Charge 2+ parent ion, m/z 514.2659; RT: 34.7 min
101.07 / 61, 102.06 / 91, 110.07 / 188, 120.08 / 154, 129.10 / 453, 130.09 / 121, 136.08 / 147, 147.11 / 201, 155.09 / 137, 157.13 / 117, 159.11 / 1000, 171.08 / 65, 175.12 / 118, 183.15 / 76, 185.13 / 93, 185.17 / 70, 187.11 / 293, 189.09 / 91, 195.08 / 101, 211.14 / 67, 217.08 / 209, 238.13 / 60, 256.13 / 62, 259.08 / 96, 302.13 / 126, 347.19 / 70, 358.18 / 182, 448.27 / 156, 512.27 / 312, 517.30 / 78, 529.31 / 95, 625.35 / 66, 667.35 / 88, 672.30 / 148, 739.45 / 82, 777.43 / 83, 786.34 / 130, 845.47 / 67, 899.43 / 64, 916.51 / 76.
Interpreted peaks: 175.12 [y1 +R], 786.34 [y6], 899.43 [y7 +I], 120.08 [immonium F], 136.08 [immonium Y]
Sequence: KIFDDAYR (90%)
Modifications: none
Formula: C47H70N12O14
Bond coverage: 3 of 7
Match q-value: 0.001
Residues the ladder does not order: F3-Y7

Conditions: The sample was taken from Drosophila melanogaster. The digestion used trypsin. Fragmentation was carried out by HCD, with Q Exactive as the instrument.